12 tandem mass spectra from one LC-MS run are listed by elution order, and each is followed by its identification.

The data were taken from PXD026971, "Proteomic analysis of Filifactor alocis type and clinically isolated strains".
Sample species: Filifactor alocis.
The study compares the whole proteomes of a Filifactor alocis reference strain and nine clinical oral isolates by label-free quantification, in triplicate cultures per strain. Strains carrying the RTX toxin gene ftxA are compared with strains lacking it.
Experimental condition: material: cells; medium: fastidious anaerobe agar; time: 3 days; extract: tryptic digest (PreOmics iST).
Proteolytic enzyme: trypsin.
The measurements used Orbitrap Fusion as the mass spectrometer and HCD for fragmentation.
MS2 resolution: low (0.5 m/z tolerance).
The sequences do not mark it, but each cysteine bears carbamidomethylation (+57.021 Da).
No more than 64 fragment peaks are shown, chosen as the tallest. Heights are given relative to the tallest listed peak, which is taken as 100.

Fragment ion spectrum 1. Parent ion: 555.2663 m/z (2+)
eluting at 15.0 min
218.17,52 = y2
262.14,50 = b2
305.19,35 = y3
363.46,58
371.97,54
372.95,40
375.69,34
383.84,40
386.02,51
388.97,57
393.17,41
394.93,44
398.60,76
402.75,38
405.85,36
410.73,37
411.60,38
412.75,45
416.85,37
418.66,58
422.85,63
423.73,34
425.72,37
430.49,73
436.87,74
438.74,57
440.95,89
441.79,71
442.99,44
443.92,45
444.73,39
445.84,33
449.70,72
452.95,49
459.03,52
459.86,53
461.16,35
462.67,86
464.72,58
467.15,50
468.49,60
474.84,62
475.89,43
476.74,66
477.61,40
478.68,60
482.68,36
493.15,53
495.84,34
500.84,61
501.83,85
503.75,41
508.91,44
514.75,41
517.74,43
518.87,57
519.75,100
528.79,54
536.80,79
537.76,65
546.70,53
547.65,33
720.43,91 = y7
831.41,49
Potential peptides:
- M(ox)NQSSQISAK (confident, 99%)
Formula: C43H76N14O18S
Calculated mass: 1108.5183 Da
Source protein: Ribosomal RNA small subunit methyltransferase H (rsmH, D6GRU5)
Species: Filifactor alocis

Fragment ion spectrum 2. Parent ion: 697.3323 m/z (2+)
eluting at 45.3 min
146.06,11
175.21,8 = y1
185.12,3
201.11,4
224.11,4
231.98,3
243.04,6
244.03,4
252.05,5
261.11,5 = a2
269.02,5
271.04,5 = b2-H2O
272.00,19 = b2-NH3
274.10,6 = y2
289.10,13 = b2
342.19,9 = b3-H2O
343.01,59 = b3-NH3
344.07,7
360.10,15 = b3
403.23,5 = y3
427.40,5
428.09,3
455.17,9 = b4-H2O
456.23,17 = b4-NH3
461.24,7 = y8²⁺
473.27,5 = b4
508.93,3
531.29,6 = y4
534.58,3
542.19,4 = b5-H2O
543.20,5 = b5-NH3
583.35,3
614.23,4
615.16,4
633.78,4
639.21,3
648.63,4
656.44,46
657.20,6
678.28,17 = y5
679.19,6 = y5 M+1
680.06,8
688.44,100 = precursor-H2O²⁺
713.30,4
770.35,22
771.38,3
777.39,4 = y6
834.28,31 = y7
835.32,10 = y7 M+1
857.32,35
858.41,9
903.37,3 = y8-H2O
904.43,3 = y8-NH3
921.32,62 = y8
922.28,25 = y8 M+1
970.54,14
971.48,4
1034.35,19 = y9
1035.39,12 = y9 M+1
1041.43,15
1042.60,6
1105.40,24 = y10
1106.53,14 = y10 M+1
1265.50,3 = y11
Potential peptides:
- QCALSGVM(ox)QEVR (confident, 99%)
Formula: C55H96N18O20S2
Calculated mass: 1392.6490 Da
Source protein: Small ribosomal subunit protein bS21 (rpsU, D6GS20)
Species: Filifactor alocis

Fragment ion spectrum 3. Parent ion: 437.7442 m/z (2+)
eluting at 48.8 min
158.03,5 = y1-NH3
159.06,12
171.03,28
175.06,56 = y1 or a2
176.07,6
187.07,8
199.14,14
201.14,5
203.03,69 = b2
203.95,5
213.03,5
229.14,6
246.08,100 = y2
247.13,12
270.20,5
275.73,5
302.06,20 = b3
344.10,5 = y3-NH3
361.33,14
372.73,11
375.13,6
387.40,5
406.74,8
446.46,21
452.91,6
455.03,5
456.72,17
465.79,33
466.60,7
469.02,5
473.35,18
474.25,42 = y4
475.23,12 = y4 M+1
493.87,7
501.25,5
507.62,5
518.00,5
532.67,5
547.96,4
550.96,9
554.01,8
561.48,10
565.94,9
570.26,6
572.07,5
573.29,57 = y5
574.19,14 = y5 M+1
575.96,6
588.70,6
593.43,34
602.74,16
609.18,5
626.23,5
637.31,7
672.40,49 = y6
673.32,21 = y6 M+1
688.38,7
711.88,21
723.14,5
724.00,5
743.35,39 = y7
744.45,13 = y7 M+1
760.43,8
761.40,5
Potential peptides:
- MAVVLDAR (confident, 99%)
Formula: C37H67N11O11S
Calculated mass: 873.4742 Da
Source protein: Phosphoribosylamine--glycine ligase (purD, D6GSD6)
Species: Filifactor alocis

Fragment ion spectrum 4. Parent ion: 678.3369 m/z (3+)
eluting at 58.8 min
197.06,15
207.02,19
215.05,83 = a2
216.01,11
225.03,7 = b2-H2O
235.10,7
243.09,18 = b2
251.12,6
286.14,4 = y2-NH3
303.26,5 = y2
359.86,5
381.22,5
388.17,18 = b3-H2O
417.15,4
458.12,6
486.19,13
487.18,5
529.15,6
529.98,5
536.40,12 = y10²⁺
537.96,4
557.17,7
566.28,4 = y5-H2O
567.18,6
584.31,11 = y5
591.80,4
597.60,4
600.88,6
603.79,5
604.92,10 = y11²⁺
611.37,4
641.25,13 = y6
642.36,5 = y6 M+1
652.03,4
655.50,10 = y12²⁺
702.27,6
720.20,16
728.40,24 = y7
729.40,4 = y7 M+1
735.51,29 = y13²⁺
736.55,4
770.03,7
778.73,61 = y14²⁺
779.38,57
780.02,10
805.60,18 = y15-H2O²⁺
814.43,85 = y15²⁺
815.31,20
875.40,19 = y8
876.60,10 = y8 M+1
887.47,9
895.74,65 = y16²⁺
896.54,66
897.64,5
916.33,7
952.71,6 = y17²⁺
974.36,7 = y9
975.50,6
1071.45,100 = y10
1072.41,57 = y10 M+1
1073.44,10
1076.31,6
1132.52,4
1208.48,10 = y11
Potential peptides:
- EIYASCTHPVFSGPAIQR (confident, 99%)
Formula: C90H137N25O27S
Calculated mass: 2031.9836 Da
Source protein: Ribose-phosphate pyrophosphokinase (prs, D6GSL8)
Species: Filifactor alocis

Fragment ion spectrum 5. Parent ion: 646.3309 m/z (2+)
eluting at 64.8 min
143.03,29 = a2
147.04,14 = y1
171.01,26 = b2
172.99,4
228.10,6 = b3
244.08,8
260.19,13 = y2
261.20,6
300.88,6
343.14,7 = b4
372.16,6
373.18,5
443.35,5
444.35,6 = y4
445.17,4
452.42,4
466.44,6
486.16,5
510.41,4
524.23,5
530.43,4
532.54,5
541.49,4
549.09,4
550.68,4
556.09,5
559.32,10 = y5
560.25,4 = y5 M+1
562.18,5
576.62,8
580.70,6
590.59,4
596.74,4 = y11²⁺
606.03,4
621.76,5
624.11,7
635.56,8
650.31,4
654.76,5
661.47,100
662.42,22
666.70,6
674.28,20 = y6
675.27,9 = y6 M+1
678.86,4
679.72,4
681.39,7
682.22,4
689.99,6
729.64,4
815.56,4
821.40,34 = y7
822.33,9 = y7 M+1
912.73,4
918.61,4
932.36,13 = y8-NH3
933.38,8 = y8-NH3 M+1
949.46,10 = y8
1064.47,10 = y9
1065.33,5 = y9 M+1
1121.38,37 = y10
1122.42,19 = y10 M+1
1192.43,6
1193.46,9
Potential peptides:
- VAGDQFDDALIK (confident, 99%)
Formula: C57H90N14O20
Calculated mass: 1290.6456 Da
Source protein: Cell shape-determining protein MreB (mreB, D6GR72)
Species: Filifactor alocis

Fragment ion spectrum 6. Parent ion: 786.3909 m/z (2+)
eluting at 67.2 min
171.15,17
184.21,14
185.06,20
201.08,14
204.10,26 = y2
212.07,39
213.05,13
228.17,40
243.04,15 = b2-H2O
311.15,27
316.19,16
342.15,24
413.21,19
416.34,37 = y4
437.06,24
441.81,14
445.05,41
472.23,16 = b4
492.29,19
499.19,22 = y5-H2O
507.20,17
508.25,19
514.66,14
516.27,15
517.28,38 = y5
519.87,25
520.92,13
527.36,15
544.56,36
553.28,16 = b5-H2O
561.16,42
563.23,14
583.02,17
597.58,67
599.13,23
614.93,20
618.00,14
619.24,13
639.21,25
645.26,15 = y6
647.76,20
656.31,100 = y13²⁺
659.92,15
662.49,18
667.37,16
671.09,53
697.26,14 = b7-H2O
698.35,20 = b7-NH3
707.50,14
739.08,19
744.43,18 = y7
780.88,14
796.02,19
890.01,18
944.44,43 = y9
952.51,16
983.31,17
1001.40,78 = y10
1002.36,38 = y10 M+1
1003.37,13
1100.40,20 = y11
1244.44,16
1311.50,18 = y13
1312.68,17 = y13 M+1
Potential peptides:
- EMPNVGSIVQTPDGK (confident, 99%)
Formula: C66H110N18O24S
Calculated mass: 1570.7661 Da
Source protein: PSP1 C-terminal domain protein (HMPREF0389_00585, D6GSM7)
Species: Filifactor alocis

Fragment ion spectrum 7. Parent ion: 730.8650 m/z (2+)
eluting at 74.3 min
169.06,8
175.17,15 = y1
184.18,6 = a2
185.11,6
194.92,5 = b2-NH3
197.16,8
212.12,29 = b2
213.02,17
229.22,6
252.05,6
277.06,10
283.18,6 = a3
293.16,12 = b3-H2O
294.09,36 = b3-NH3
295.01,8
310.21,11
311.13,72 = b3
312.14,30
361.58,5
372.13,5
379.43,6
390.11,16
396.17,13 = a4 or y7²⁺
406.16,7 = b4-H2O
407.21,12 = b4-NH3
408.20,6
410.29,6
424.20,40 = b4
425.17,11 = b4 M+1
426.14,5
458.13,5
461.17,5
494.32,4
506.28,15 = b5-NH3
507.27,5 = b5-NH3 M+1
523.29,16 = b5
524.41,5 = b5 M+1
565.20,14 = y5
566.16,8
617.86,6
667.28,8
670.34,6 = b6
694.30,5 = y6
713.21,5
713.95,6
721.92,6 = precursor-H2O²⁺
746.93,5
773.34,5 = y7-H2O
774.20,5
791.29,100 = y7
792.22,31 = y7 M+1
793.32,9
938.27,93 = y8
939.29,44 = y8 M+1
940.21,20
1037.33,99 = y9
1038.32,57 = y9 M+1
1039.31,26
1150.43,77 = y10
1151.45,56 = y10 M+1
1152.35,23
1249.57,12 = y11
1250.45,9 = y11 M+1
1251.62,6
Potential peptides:
- NPVIVFPEGMSDR (confident, 99%)
Formula: C64H101N17O20S
Calculated mass: 1459.7129 Da
Source protein: Phosphate acetyltransferase (pta, D6GQG5)
Species: Filifactor alocis

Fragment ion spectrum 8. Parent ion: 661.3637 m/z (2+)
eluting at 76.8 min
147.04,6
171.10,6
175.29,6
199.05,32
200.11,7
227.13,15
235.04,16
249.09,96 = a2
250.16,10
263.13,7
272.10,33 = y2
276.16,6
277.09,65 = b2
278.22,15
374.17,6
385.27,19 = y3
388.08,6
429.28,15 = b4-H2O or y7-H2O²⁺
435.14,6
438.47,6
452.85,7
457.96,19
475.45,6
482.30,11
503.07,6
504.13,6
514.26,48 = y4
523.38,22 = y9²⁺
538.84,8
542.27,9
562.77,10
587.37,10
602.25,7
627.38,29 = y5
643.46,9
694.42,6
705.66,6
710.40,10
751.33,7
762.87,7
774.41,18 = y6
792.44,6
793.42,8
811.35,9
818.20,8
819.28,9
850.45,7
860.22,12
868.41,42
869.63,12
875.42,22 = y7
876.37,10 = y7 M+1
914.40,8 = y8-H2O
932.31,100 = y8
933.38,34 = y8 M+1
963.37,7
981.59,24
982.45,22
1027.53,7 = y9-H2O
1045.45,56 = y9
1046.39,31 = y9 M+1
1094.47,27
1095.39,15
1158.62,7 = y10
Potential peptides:
- YLIGTM(ox)IEIPR (confident, 99%)
Formula: C60H100N14O17S
Calculated mass: 1320.7112 Da
Source protein: Pyruvate, phosphate dikinase (ppdK, D6GPQ7)
Species: Filifactor alocis

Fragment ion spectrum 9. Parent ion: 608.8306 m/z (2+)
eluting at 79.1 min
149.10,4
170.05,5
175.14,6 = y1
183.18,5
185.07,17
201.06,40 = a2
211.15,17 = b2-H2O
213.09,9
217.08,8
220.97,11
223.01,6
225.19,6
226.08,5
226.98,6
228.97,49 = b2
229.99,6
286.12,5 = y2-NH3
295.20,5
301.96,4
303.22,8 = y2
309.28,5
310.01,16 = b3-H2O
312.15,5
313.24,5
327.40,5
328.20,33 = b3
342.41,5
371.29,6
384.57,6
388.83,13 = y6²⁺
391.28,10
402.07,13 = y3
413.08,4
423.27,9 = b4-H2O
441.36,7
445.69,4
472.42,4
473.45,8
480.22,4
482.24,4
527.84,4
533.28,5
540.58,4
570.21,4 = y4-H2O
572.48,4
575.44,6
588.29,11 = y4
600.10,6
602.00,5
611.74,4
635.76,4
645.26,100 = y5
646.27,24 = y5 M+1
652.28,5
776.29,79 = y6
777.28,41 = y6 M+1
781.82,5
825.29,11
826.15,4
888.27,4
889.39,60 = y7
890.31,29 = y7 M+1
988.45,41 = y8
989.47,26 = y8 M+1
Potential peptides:
- EVVLMGWVQR (confident, 99%)
Formula: C55H89N15O14S
Calculated mass: 1215.6434 Da
Source protein: Aspartate--tRNA ligase (aspS, D6GSA9)
Species: Filifactor alocis

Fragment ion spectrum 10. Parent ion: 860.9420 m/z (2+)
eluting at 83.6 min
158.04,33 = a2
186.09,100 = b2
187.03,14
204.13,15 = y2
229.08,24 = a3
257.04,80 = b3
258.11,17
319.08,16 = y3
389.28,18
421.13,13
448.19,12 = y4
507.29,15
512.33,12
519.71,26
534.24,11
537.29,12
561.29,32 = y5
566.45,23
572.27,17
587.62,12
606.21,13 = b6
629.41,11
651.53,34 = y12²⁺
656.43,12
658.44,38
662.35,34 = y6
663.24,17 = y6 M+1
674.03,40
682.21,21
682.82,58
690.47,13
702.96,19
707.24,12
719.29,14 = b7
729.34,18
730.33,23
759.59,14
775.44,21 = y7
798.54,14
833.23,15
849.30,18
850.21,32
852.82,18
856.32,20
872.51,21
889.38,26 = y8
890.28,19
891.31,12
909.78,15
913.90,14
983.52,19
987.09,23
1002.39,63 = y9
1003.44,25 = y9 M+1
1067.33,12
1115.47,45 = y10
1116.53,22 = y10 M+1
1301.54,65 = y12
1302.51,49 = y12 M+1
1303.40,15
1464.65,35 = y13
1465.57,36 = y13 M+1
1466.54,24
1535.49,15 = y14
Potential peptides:
- NAAYGEILNITLEDGK (confident, 99%)
Formula: C75H121N19O27
Calculated mass: 1719.8679 Da
Source protein: V-type ATP synthase beta chain (atpB, D6GT64)
Species: Filifactor alocis

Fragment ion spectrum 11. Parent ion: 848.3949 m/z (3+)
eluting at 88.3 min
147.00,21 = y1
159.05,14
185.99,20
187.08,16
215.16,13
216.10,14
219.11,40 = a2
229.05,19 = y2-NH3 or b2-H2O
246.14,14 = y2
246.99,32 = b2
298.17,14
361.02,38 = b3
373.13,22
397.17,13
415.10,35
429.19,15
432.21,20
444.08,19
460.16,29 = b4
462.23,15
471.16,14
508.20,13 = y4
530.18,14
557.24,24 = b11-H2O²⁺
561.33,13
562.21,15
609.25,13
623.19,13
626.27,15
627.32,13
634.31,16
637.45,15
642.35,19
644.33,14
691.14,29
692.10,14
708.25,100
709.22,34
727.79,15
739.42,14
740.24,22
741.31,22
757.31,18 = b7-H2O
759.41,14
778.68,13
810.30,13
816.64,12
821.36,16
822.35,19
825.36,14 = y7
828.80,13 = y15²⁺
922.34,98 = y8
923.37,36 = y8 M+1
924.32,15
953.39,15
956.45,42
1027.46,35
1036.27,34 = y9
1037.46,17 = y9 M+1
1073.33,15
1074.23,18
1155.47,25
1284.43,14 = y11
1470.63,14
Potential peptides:
- DMNVTTIIEGGQTM(ox)NPSTEDFVK (confident, 99%)
Formula: C106H171N27O41S2
Calculated mass: 2542.1567 Da
Source protein: DAK2 domain fusion protein YloV (HMPREF0389_00868, D6GQ93)
Species: Filifactor alocis

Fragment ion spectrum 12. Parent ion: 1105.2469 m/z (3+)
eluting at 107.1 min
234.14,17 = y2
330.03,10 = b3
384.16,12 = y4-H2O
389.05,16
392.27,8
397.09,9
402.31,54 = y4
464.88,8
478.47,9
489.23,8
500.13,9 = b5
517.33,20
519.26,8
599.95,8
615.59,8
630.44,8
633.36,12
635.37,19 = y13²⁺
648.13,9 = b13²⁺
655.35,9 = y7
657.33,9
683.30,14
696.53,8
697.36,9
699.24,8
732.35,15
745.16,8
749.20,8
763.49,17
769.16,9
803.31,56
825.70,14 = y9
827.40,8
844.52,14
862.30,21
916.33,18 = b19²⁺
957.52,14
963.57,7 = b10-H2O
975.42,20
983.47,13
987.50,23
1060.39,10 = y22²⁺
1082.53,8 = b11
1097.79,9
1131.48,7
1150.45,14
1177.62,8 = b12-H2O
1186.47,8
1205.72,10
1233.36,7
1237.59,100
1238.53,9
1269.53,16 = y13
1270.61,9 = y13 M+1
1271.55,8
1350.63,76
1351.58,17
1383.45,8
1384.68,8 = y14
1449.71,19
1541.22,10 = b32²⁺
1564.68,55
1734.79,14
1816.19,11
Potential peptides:
- AEELGVTPLATIVSYASAGVDPSIM(ox)GIGPVPASK (fairly confident, 90%)
Formula: C147H241N35O49S
Calculated mass: 3312.7163 Da
Source protein: Acetyl-CoA acetyltransferase (HMPREF0389_00745, D6GPX2)
Species: Filifactor alocis